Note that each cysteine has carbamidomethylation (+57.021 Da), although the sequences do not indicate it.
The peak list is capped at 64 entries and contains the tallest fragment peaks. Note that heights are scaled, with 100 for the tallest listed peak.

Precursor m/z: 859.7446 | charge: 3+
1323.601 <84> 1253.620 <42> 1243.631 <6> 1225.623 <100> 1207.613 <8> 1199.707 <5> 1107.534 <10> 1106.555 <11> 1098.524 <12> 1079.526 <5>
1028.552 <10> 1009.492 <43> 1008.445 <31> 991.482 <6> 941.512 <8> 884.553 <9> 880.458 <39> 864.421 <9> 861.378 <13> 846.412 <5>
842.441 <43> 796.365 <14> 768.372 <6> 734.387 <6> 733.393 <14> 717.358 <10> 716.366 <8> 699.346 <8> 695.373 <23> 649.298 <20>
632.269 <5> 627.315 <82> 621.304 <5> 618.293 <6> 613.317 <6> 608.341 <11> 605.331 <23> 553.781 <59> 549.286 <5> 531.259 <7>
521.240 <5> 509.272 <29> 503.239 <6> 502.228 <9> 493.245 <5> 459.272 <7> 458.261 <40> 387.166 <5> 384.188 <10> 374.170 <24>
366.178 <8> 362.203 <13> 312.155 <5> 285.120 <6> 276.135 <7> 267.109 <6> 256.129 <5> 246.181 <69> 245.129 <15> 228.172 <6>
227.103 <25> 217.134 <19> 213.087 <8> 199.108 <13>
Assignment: QFGSDGKTDM(ox)LKFPEFQFPDVK
Conf.: probable
Chemical formula: C118H173N27O36S; Monoisotopic mass: 2576.2257 Da; Error: -5.3 ppm; Intensity explained: 45%; Cleavages seen: 10 of 21; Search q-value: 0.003; Protein match: ATP synthase-coupling factor 6, mitochondrial (ATPsynCF6, Q24407)
Peak annotations:
  627.315 y10^2+
  246.181 y2
  553.781 y9^2+
  1009.492 y8
  1253.620 y10
  458.261 y4
  880.458 y7
  374.170 int. FPE
  605.331 y5
  649.298 int. PEFQF
  733.393 y6
  1106.555 y9
  502.228 int. PEFQ
  716.366 y6-NH3
  276.135 b2
  228.172 y2-H2O
  991.482 y8-H2O
  312.155 int. PDV
  521.240 int. FPEF
  1079.526 y18^2+

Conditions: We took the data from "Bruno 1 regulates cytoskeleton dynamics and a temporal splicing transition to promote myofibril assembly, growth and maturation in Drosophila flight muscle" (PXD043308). The specimen is from Drosophila melanogaster. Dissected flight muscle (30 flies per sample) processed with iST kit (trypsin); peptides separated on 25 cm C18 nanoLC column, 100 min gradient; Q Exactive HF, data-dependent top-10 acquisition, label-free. Protein digestion was performed with trypsin. Which instrument and fragmentation? Q Exactive HF and HCD.